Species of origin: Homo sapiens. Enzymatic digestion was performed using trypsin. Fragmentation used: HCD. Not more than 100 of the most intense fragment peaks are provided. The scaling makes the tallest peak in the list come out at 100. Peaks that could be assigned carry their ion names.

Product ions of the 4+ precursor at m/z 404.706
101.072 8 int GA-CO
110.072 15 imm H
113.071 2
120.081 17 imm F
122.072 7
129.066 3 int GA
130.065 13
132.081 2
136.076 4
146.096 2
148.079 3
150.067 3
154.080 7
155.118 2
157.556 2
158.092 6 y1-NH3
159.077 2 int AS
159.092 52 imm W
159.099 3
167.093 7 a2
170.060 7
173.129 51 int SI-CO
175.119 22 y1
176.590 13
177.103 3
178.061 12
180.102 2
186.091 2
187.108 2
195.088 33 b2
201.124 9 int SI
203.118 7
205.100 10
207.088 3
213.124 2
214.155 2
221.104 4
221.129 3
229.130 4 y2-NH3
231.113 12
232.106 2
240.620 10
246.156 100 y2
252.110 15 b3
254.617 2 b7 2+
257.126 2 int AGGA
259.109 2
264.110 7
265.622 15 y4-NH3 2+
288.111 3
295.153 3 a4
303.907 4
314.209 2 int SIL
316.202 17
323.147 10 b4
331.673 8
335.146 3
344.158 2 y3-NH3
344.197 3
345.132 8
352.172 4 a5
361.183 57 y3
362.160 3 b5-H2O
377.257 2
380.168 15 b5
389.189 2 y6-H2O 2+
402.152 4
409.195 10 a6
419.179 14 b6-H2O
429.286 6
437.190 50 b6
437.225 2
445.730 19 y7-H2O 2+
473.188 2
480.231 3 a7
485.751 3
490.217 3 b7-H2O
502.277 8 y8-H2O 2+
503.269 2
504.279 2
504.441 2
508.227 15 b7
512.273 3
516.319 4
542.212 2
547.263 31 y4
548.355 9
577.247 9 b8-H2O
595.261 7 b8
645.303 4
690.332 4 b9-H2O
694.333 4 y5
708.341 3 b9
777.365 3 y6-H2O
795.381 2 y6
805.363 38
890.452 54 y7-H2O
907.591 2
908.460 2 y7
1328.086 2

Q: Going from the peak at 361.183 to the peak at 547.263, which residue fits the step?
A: Between the peaks lies a gap of 186.080, matching tryptophan (W), for which the residue mass is 186.079.

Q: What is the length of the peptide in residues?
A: 16 residues in total.

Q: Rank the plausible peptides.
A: GHGAGGASILTFWDAR [near certain, 99%]

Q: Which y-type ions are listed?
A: y1, y2, y3, y4, y5, y6 and y7.